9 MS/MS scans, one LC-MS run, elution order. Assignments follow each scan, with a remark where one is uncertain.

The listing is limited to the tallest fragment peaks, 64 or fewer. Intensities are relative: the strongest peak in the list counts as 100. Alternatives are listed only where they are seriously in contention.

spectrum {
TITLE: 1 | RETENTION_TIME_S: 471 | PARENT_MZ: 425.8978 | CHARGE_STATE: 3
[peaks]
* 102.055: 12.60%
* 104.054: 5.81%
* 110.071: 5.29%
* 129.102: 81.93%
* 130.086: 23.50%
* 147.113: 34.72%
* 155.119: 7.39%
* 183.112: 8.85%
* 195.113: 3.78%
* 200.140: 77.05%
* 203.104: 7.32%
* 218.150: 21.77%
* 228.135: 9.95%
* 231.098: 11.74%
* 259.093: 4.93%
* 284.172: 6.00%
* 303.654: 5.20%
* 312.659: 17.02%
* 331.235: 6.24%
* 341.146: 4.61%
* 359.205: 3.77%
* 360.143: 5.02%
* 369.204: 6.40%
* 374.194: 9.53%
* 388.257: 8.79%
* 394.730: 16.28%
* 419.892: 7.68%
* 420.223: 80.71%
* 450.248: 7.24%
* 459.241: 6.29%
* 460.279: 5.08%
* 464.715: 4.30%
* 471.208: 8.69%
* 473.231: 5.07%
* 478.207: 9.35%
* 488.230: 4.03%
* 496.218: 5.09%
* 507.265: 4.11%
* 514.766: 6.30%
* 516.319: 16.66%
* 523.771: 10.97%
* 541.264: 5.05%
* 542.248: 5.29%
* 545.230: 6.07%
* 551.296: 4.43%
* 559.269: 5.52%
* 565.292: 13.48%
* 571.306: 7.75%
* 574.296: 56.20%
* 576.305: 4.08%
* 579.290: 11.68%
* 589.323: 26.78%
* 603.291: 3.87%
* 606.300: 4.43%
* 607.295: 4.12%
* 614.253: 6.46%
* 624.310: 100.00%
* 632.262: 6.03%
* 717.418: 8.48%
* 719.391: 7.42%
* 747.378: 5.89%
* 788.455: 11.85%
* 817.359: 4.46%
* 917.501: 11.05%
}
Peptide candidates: {"TTREAADLSRR": "40%"}
Annotation: 717.418: y6+ | 788.455: y7+ | 394.730: y7++ | 917.501: y8+ | 459.241: y8++ | 203.104: b2+ | 359.205: b3+ | 473.231: b9++ | 551.296: b10++ | 450.248: y8-H2O++ | 541.264: b5-H2O+ | 542.248: b5-NH3+ | 464.715: b9-NH3++ | 419.892: precursor-H2O+++ | 420.223: precursor-NH3+++ | 102.055: immonium E

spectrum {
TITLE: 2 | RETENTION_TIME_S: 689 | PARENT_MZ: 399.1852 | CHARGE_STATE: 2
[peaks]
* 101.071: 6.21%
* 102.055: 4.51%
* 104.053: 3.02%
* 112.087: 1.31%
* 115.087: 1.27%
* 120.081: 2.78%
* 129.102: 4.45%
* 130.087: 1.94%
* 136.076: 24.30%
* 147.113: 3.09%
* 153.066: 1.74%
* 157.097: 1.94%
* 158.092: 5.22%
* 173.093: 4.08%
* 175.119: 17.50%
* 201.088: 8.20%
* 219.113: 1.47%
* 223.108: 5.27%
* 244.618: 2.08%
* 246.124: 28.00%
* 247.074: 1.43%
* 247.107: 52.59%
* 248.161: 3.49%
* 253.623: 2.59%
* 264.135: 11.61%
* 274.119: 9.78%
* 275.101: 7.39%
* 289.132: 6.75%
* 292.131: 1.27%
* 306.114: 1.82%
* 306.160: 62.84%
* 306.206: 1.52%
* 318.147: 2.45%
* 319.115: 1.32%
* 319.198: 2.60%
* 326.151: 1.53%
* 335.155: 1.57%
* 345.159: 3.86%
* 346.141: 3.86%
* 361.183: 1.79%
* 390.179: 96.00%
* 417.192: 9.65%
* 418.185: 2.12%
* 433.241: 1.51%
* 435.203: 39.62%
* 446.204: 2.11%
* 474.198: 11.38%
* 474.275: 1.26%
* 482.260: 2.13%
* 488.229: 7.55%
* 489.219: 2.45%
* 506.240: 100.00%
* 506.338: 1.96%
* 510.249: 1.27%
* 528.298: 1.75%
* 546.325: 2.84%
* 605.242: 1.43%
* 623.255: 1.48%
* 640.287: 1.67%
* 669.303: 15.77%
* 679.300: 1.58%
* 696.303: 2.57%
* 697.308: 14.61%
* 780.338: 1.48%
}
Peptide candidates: unassigned

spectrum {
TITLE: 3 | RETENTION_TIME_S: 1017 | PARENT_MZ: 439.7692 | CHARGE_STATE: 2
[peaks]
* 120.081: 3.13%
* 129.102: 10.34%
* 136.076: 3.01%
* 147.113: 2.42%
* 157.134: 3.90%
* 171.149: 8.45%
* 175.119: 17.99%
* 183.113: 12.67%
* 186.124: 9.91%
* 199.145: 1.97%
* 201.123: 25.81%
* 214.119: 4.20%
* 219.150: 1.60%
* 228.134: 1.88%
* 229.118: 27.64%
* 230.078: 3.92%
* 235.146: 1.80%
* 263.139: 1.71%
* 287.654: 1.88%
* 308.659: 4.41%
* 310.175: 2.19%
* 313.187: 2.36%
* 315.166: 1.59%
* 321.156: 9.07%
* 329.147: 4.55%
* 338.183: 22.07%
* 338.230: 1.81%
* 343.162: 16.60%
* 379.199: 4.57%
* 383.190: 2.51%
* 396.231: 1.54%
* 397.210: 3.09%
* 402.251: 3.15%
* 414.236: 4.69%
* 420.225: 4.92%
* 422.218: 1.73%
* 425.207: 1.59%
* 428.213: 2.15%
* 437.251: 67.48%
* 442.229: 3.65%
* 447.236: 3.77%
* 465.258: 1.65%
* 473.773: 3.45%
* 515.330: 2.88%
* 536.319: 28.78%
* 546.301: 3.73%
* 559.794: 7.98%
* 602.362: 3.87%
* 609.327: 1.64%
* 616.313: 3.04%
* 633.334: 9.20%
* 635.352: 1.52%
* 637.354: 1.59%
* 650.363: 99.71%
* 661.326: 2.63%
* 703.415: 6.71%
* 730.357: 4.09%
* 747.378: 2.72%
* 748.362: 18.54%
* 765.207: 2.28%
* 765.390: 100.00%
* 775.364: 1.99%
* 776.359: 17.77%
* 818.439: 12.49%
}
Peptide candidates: no peptide assigned
Part of the spectrum fits: LDNVVYR [z=2] - 175.119: y1+ | 229.118: b2+ | 338.183: y2+ | 343.162: b3+ | 437.251: y3+ | 442.229: b4+ | 536.319: y4+ | 650.363: y5+ | 765.390: y6+

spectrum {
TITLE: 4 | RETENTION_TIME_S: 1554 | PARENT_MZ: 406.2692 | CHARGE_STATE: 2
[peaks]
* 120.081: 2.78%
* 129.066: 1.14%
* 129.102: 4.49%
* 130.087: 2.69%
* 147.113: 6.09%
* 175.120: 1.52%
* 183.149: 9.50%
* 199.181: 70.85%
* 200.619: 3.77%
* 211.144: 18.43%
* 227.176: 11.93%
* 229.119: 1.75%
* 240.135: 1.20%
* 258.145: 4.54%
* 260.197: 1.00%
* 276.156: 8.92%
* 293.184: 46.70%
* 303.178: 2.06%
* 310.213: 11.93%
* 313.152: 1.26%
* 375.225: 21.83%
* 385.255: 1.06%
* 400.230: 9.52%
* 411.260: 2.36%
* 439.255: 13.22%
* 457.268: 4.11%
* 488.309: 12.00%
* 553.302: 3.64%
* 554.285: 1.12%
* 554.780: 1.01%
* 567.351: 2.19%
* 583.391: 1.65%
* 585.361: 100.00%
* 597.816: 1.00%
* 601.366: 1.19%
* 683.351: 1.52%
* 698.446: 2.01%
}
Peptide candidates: {"LIPLVEK": "95%"}
Formula: C39H70N8O10
Monoisotopic mass: 810.5215 Da
Explained intensity: 89%
Annotation: 147.113: y1+ | 276.156: y2+ | 375.225: y3+ | 488.309: y4+ | 585.361: y5+ | 293.184: y5++ | 698.446: y6+ | 227.176: b2+ | 129.102: y1-H2O+ | 130.087: y1-NH3+ | 258.145: y2-H2O+ | 567.351: y5-H2O+ | 199.181: a2+ | 183.149: internal IP-CO | 211.144: internal IP | 229.119: internal VE | 310.213: internal PLV | 439.255: internal PLVE

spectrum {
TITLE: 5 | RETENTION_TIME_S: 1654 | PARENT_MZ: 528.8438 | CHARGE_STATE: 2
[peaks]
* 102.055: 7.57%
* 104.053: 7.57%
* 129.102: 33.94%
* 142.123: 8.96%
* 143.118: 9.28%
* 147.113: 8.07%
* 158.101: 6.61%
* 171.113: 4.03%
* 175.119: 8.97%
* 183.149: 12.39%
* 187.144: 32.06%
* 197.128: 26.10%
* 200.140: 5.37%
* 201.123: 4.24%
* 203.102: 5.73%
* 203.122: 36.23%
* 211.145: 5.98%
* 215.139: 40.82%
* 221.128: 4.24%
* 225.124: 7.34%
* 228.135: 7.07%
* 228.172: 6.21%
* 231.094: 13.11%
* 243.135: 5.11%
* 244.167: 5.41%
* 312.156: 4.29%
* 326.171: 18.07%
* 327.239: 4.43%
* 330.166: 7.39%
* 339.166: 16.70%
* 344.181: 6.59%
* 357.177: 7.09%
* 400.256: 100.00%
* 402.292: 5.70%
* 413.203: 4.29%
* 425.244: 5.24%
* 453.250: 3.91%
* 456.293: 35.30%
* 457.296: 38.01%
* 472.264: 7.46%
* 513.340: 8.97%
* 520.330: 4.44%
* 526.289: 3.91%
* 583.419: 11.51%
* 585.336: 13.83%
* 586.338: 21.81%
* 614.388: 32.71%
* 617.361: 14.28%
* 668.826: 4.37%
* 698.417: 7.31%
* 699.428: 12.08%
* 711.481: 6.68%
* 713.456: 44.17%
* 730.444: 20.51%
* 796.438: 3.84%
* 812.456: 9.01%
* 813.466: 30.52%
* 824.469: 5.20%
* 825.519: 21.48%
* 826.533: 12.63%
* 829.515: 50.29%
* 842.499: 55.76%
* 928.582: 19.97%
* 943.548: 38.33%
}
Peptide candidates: {"KVVISELLR": "85%"}
Formula: C48H89N13O13
Monoisotopic mass: 1055.6703 Da
Explained intensity: 14%
Annotation: 175.119: y1+ | 617.361: y5+ | 730.444: y6+ | 829.515: y7+ | 928.582: y8+ | 228.172: b2+ | 327.239: b3+ | 211.145: b2-NH3+ | 520.330: precursor-NH3++ | 102.055: immonium E
Probable co-eluting peptide: ITEVTIPGVK [z=2] - 147.113: y1+ | 215.139: b2+ | 344.181: b3+ | 400.256: y4+ | 513.340: y5+ | 614.388: y6+ | 713.456: y7+ | 842.499: y8+ | 943.548: y9+

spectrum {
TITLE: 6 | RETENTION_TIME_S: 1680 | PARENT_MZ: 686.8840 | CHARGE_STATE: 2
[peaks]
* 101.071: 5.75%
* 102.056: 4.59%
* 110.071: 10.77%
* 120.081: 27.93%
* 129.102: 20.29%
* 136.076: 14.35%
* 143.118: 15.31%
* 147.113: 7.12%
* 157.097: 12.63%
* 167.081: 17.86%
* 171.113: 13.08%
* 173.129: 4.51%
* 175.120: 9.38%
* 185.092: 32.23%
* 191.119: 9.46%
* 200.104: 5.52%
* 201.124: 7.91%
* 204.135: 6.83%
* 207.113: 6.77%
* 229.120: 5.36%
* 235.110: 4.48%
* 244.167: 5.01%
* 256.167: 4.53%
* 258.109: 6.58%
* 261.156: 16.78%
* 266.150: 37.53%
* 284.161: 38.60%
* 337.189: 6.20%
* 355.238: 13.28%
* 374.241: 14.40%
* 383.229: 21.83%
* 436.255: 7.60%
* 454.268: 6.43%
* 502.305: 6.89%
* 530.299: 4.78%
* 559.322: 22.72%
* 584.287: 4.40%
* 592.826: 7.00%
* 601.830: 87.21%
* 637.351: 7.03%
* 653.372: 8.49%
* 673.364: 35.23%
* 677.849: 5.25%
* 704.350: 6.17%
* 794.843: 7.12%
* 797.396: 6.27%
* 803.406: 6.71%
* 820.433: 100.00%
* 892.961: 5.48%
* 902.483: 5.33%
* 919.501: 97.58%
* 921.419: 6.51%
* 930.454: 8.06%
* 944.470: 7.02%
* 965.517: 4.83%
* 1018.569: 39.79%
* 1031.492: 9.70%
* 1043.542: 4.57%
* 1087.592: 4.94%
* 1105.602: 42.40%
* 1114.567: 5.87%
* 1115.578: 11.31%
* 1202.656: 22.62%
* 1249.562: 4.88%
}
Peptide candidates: no peptide assigned

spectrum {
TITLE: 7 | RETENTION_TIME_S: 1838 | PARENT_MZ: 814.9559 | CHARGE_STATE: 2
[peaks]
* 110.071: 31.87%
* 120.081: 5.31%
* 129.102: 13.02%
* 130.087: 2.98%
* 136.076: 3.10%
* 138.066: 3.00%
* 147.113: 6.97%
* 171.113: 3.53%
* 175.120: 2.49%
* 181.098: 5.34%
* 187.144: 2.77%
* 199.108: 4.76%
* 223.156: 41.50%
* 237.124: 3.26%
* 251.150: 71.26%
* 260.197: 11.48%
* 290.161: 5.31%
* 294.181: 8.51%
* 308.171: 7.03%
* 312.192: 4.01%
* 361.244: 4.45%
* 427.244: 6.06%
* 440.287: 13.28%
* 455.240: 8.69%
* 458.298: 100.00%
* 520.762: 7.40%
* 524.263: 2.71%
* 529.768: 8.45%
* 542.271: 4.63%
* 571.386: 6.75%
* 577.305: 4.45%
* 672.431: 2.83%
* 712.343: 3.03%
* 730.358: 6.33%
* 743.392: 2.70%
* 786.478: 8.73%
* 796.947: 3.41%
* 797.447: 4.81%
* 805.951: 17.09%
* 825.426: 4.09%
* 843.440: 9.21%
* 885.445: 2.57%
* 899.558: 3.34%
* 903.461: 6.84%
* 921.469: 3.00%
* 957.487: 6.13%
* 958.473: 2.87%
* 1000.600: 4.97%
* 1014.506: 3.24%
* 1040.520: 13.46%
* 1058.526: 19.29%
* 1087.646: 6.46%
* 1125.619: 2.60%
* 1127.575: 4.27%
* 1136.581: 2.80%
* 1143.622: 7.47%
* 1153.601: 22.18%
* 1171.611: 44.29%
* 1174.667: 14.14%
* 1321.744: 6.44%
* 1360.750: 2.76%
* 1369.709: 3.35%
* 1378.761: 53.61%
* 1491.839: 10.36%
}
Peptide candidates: not identified

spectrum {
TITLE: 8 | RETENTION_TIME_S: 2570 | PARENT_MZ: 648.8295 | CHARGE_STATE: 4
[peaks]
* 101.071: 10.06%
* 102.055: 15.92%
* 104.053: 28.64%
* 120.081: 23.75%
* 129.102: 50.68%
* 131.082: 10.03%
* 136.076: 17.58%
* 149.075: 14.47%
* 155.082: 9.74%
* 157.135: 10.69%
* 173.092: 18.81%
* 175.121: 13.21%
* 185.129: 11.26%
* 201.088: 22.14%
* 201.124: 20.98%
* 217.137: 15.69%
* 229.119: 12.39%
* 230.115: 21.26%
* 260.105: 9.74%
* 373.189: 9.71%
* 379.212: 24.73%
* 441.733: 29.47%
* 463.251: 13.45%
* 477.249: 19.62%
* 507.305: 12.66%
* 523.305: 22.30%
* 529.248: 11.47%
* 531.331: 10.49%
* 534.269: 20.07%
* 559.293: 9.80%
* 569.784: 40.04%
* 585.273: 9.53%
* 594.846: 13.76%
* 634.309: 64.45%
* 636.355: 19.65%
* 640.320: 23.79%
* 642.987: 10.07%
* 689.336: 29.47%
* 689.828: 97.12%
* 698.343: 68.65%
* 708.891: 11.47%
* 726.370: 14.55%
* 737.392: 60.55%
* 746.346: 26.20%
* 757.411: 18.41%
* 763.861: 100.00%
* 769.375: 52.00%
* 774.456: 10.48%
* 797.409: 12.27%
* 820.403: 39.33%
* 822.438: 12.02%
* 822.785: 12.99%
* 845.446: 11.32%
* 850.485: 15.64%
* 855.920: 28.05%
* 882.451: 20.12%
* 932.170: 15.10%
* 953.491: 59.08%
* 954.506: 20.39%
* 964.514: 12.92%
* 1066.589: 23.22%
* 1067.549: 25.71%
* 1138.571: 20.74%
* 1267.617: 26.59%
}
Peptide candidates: not identified

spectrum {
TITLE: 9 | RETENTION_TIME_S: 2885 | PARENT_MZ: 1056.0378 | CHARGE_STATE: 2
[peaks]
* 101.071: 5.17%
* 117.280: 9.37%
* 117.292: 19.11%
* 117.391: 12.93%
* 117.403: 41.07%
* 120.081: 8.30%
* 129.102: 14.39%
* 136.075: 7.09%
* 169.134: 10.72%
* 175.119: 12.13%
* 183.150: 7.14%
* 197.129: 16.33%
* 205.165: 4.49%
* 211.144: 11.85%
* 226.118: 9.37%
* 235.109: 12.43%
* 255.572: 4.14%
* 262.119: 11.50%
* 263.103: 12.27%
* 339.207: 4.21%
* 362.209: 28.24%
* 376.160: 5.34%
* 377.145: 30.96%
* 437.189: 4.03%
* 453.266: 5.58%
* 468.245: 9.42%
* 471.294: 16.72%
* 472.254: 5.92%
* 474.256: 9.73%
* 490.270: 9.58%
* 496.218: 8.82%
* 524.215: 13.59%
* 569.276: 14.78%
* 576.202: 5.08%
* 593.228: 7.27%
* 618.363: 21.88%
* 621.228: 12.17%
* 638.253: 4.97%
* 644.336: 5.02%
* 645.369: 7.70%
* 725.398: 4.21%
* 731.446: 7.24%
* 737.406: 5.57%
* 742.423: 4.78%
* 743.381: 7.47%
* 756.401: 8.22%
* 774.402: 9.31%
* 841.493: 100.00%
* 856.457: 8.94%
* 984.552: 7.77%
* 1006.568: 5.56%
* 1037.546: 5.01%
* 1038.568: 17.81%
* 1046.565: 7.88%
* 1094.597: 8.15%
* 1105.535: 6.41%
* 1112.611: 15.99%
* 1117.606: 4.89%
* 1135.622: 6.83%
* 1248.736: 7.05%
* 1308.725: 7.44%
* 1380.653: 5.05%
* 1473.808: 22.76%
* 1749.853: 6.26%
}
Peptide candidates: unassigned

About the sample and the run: Organisms in this study: Cellulophaga lytica and Pseudosulfitobacter pseudonitzschiae. Proteolytic enzyme: trypsin. Acquired on Orbitrap Exploris 480 with HCD.